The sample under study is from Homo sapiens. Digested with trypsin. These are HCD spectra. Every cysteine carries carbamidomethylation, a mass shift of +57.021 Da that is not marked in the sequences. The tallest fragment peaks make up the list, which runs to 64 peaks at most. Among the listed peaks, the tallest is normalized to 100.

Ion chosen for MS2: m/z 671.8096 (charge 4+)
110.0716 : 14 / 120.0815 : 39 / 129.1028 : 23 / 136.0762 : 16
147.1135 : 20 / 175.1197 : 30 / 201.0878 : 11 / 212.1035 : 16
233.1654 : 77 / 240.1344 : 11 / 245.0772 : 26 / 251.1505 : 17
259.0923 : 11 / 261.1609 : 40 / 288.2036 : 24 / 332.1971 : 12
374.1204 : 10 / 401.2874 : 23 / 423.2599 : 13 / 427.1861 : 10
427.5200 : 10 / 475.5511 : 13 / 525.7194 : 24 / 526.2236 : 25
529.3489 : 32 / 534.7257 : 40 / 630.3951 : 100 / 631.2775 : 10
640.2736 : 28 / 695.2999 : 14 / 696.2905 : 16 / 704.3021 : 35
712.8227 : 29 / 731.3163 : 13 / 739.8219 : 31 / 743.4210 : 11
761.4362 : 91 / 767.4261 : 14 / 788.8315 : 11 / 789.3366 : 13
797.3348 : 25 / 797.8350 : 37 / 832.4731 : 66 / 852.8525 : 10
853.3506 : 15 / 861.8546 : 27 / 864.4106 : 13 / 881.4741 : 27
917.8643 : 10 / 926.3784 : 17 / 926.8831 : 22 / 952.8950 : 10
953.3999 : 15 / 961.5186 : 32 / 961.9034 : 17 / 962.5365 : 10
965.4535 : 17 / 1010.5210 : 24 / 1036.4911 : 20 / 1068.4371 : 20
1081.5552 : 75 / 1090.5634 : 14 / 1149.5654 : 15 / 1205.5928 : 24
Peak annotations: y(1) at 175.1197, y(2) at 288.2036, y(3) at 401.2874, y(4) at 529.3489, y(5) at 630.3951, y(6) at 761.4362, y(7) at 832.4731, y(8) at 961.5186, y(9) at 1090.5634, y(10) at 1205.5928, b(9) at 1068.4371, b(9)^2+ at 534.7257, b(11)^2+ at 640.2736, b(11)^3+ at 427.1861, b(12)^2+ at 704.3021, b(13)^2+ at 739.8219, b(14)^2+ at 797.3348, b(15)^2+ at 861.8546, b(16)^2+ at 926.3784, b(17)^2+ at 961.9034, y(6)-H2O at 743.4210, b(2)-H2O at 240.1344, b(9)-H2O^2+ at 525.7194, b(12)-H2O^2+ at 695.2999, b(13)-NH3^2+ at 731.3163, b(14)-NH3^2+ at 788.8315, b(15)-H2O^2+ at 852.8525, b(15)-NH3^2+ at 853.3506, b(16)-NH3^2+ at 917.8643, b(17)-H2O^2+ at 952.8950, int. EA at 201.0878, int. PN at 212.1035, int. DE at 245.0772, int. EE at 259.0923, int. DEE at 374.1204, int. PNQAD at 526.2236, imm. H at 110.0716, b(11)^3+ M+1 at 427.5200, b(14)-NH3^2+ M+1 at 789.3366, b(14)^2+ M+1 at 797.8350, b(16)^2+ M+1 at 926.8831, b(17)-H2O^2+ M+1 at 953.3999
Likeliest peptide: EKDSPHMQDPNQADEEAMTQIIR picked at isotope +1 [90%]
Calculated mass: 2682.2014 Da; Matched intensity: 65%; Organism: Homo sapiens; Observed mass: 2683.209 Da (M+1 peak)